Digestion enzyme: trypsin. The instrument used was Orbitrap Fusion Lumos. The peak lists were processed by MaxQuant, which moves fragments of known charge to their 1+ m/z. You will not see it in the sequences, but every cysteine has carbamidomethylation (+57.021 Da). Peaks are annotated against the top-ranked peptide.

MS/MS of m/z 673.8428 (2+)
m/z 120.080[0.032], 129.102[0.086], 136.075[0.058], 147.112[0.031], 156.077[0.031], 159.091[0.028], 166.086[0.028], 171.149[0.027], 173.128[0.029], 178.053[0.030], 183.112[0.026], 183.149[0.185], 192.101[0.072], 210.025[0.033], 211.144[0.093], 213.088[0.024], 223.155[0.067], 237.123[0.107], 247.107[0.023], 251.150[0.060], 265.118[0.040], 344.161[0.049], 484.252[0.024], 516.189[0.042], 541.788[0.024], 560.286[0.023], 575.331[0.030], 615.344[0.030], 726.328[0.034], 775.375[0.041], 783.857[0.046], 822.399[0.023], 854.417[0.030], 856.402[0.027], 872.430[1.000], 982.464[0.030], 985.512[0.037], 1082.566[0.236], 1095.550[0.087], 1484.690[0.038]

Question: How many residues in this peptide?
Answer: A total of 12 residues.

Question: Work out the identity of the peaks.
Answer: 872.430 y8, 1082.566 y10, 183.149 internal PL-CO, 237.123 a2, 211.144 internal PL, 129.102 y1-H2O, 136.075 imm Y, 344.161 b3-H2O, 516.189 internal PCGSN, 775.375 y7, 265.118 b2, 985.512 y9, 147.112 y1, 615.344 y6, 854.417 y8-H2O, 541.788 y10^2, 484.252 y9-H2O^2, 247.107 b2-H2O

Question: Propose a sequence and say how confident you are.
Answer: YTPLPCGSNPLK (99%)

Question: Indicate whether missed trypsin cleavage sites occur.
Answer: None.